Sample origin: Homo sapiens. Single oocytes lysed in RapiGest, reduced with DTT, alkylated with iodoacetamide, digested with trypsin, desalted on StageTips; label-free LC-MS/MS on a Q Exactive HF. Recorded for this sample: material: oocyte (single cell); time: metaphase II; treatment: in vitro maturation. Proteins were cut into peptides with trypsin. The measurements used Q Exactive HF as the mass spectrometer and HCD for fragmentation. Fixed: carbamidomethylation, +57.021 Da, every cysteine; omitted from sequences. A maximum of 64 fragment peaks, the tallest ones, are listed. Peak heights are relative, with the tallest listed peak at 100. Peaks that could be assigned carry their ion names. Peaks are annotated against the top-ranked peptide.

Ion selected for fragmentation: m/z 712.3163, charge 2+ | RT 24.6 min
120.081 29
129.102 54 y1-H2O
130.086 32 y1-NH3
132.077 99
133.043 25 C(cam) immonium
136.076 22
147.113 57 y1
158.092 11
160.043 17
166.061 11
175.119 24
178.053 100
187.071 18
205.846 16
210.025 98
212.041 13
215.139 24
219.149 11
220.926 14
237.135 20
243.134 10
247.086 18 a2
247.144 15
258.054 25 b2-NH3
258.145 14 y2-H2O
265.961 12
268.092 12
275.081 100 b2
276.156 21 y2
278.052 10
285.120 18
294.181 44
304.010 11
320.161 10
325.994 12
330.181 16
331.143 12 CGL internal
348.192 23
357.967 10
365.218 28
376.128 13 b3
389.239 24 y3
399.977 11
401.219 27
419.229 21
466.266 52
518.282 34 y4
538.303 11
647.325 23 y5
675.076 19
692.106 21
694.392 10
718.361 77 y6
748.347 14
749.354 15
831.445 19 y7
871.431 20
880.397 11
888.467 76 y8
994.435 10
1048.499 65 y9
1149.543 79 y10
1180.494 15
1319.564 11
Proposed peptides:
* NCTCGLAEELEK	high
Elemental formula: C56H94N16O23S2 | Precursor mass error: +4.3 ppm | Explained intensity: 43% | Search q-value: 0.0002 | Protein match: Anamorsin (CIAPIN1, Q6FI81) | Organism: Homo sapiens | Order taken from the database: N1-C2